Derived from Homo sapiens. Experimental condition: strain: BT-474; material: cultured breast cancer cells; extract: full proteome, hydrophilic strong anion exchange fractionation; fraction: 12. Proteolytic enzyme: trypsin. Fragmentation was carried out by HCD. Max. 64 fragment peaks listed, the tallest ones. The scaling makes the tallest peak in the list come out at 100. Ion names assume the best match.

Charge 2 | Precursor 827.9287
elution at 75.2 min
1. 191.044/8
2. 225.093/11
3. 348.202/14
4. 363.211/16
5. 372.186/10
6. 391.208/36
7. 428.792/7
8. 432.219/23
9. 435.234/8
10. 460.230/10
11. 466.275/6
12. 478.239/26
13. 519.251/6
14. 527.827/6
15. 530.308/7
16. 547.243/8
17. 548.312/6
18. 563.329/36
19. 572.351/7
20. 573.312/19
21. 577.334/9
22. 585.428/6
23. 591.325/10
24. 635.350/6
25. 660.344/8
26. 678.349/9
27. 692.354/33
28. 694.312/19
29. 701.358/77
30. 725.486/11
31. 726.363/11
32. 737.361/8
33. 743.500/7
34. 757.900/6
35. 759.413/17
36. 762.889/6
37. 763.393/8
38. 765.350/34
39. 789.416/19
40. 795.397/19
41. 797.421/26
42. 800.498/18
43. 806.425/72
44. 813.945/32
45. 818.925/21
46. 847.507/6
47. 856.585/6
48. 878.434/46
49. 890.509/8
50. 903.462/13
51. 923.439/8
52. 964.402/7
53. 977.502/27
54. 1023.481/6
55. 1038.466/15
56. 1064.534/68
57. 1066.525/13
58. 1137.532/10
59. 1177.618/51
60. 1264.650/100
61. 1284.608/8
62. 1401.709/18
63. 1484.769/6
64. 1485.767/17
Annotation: {"y3": 432.219, "y4": 547.243, "y5": 694.312, "y6": 765.350, "y7": 878.434, "y8": 977.502, "y9": 1064.534, "y10": 1177.618, "y11": 1264.650, "y12": 1401.709, "y12++": 701.358, "y13++": 757.900, "b3": 391.208, "b4": 478.239, "b5": 591.325, "b6": 678.349, "b8": 890.509, "y12-H2O++": 692.354, "b4-H2O": 460.230, "b5-H2O": 573.312, "b6-H2O": 660.344, "b7-H2O": 759.413, "a3": 363.211, "a5": 563.329, "precursor-H2O++": 818.925}
Top hit: [+43.0058]-PLHSLSVLAFDQER
ID confidence: secure, 99%
Modifications: carbamylation on the N-terminus
Elemental formula: C73H115N21O23
Calculated monoisotopic mass: 1653.8475 Da
Precursor mass error: -2.8 ppm
Explained intensity: 61%
Bonds covered: 11 of 13
Taxon: Homo sapiens
Observed mass: 1653.843 Da
Residues the ladder does not order: Q12-R14